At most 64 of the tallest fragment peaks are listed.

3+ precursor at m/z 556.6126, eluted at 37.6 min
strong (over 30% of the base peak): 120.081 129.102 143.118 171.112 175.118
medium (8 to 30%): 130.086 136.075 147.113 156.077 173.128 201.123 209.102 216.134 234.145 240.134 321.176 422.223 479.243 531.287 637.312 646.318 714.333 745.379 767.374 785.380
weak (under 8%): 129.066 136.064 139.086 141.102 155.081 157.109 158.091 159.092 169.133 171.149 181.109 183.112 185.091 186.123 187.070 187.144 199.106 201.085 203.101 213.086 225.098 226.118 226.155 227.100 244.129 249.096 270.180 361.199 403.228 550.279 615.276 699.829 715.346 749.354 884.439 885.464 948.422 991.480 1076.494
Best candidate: VAVVERDDFSAGTSSK, probability 99%
Mods: none
Chemical formula: C70H114N20O27
Monoisotopic mass: 1666.8162 Da
Mass error: -0.2 ppm
Order not shown by the fragments: V1-A2, V4-D8
Marked peaks:
* 120.081 = immonium F
* 129.102 = y(1)-H2O
* 130.086 = y(1)-NH3
* 143.118 = a(2)
* 147.113 = y(1)
* 171.112 = b(2)
* 203.101 = y(4)-NH3^2
* 216.134 = y(2)-H2O
* 234.145 = y(2)
* 270.180 = b(3)
* 321.176 = y(3)
* 422.223 = y(4)
* 479.243 = y(5)
* 550.279 = y(6)
* 637.312 = y(7)
* 699.829 = y(13)^2
* 749.354 = y(14)^2
* 884.439 = b(8)

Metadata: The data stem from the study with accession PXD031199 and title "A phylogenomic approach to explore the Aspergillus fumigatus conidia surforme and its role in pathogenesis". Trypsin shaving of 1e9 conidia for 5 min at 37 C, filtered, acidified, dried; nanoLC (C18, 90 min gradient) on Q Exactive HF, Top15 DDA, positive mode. Experimental condition: material: conidial surface peptides (trypsin shaving); medium: potato dextrose agar. Proteolysis was carried out with trypsin. MS/MS acquired on Q Exactive HF.